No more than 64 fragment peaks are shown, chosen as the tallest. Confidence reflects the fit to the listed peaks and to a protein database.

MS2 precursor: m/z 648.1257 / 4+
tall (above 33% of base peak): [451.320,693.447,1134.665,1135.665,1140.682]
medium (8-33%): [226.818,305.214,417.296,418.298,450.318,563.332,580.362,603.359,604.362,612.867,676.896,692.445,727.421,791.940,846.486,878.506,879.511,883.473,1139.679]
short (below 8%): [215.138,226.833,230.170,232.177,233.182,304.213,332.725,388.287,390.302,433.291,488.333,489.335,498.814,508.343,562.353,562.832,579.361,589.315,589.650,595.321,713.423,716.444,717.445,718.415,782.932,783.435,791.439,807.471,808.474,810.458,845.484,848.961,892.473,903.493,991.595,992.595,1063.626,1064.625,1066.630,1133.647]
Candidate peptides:
1. [TMTpro]-K[TMTpro]QMEVQTENSILEK[TMTpro] [99%]
Modifications: a TMTpro tag on the N-terminus, a TMTpro tag on K1 and a TMTpro tag on K14; Monoisotopic mass: 2588.4665 Da; Error: +2.8 ppm; Share of listed intensity explained: 32%; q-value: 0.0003; Protein: Uncharacterized protein (Bd2124, Q6ML92); Residues: 38-51; Organism: Bdellovibrio bacteriovorus; Neutral mass: 2588.474 Da; Order not fixed by the main ion series: K1-Q2
Peak assignments:
305.214	tag ion
433.291	b2^2
451.320	y1
498.814	b3^2
562.353	y2-H2O
563.332	b4^2
580.362	y2
612.867	b5^2
676.896	b6^2
693.447	y3
718.415	b7-H2O^2
727.421	b7^2
782.932	b8-H2O^2
783.435	b8-NH3^2
791.940	b8^2
848.961	b9^2
883.473	b10-H2O^2
892.473	b10^2

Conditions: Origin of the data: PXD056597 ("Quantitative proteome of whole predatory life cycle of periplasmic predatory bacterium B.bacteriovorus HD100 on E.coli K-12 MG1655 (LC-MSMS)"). This sample is of Bdellovibrio bacteriovorus HD100 origin. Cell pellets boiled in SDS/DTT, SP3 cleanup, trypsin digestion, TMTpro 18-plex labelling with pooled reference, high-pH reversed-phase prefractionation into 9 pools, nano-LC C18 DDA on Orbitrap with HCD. Sample details: strain: HD100 and K-12 MG1655; material: cell pellet; genotype: wild type; medium: Ca/HEPES buffer. Proteins were cut into peptides with trypsin. MS used: Orbitrap Fusion Lumos.